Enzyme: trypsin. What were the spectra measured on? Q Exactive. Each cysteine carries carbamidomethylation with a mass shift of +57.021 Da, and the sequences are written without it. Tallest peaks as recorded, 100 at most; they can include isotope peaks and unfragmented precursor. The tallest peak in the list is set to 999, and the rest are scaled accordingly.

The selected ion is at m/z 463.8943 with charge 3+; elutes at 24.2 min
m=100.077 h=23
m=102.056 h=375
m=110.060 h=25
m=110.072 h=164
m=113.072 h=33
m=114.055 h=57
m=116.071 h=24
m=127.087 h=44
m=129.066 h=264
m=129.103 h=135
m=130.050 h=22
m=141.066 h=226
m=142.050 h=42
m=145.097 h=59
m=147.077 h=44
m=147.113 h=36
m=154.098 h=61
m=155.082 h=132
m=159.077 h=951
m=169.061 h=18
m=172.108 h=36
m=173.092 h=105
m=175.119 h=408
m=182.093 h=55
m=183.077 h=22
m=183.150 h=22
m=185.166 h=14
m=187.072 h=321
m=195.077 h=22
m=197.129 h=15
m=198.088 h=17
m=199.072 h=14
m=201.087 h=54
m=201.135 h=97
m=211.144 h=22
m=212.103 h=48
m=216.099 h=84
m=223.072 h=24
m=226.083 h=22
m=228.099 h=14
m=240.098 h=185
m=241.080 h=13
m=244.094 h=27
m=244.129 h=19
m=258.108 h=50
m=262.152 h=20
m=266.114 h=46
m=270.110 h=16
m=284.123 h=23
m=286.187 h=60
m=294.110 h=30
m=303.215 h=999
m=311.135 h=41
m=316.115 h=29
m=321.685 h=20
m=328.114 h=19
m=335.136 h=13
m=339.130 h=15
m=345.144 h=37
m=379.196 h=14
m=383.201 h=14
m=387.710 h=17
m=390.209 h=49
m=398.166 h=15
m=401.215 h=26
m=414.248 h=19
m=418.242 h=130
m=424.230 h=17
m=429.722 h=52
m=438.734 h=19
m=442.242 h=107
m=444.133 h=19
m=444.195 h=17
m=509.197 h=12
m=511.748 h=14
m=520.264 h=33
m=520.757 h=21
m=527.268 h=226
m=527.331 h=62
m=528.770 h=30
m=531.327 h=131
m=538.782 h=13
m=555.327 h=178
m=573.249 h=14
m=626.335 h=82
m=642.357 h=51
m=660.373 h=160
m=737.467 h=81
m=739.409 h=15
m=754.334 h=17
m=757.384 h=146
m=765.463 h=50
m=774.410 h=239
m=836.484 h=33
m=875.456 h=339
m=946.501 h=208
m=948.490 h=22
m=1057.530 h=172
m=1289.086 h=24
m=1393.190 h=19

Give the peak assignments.
175.119 [y1 +R], 303.215 [y2 +K], 418.242 [y3 +D], 531.327 [y4 +L], 660.373 [y5 +E], 774.410 [y6 +N], 387.710 [y6(2+)], 875.456 [y7 +T], 946.501 [y8 +A], 187.072 [b2 +DA], 316.115 [b3 +E], 286.187 [y2-NH3], 401.215 [y3-NH3], 642.357 [y5-H2O], 321.685 [y5-H2O(2+)], 757.384 [y6-NH3], 379.196 [y6-NH3(2+)], 429.722 [y7-NH3(2+)], 1057.530 [y9-NH3], 169.061 [b2-H2O], 159.077 [a2], 145.097 [internal-AT-CO], 155.082 [internal-AT-H2O], 173.092 [internal-AT], 183.077 [internal-AE-H2O], 198.088 [internal-TN-H2O], 201.087 [internal-AE], 216.099 [internal-TN], 226.083 [internal-NE-H2O], 240.098 [internal-EQ-H2O], 244.094 [internal-NE], 244.129 [internal-DK], 258.108 [internal-EQ], 345.144 [internal-TNE], 102.056 [Imm-E]

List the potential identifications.
DAEQATNELDKR (0.99)
Probably co-isolated: RPSTIPLVHQSR (3+, m/z 464.27): 262.152 [y2], 390.209 [y3], 442.242 [b4], 527.268 [y4], 555.327 [b5], 626.335 [y5], 765.463 [b7]